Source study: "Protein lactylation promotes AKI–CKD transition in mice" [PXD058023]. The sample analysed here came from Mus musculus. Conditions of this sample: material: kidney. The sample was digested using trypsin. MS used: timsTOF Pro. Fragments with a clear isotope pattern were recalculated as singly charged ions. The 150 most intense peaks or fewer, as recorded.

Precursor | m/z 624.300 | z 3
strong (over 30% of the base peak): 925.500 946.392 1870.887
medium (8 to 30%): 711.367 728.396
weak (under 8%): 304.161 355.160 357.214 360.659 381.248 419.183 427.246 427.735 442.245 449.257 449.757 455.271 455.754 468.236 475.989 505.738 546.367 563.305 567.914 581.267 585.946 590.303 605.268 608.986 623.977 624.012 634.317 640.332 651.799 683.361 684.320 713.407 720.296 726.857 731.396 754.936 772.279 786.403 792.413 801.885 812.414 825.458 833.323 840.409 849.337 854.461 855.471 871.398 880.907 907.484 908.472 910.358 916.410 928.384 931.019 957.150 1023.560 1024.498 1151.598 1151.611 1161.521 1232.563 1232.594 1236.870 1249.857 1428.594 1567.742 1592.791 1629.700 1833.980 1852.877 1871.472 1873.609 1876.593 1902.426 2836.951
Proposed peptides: {"IKDPDAAK[hydroxyisobutyryl]PEDWDER": 0.90}
Mods: hydroxyisobutyrylation on K8; Molecular formula: C81H123N21O30; Matched intensity: 81%; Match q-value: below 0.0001; Protein: Calreticulin (Calr, P14211); Position in protein: 208-222; Protein's organism: Mus musculus; Observed mass: 1869.878 Da
Annotated peaks: 304.161 (y2), 419.183 (y3), 605.268 (y4), 720.296 (y5), 849.337 (y6), 946.392 (y7), 651.799 (y10^2), 1629.700 (y13), 357.214 (b3), 640.332 (b6), 711.367 (b7), 925.500 (b8), 1151.598 (b10), 726.857 (b12^2), 1567.742 (b13), 928.384 (y7-H2O), 907.484 (b8-H2O), 908.472 (b8-NH3), 1870.887 (precursor), 355.160 (int. PDAA), 772.279 (int. PEDWDE)